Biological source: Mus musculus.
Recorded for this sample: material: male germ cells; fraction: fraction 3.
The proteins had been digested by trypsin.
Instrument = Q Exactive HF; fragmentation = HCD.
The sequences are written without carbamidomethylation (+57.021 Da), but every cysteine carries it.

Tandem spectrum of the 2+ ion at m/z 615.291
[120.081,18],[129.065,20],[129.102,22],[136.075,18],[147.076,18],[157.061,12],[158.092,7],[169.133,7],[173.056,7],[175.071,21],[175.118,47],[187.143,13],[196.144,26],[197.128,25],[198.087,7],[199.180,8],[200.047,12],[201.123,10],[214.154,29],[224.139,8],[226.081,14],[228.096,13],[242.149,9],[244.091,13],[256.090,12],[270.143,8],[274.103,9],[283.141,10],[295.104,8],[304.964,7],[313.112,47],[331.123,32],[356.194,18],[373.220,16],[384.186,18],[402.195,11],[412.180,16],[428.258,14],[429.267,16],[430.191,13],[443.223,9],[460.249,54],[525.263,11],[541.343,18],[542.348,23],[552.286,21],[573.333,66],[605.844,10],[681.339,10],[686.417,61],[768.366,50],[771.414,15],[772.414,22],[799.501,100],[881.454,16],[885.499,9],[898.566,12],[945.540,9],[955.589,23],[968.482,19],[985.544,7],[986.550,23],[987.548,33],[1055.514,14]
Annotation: y1+ (175.118); y4+ (552.286); y5+ (681.339); y6+ (768.366); y7+ (881.454); y8+ (968.482); y9+ (1055.514); b2+ (175.071); y1-NH3+ (158.092); b2-H2O+ (157.061); b3-H2O+ (244.091); b4-H2O+ (331.123); a2+ (147.076); imm. F (120.081)
Interpretation: SSSSLSEFVMR 99%
Modified residues: none; Molecular formula: C51H84N14O19S; Backbone bonds with an ion: 7 of 10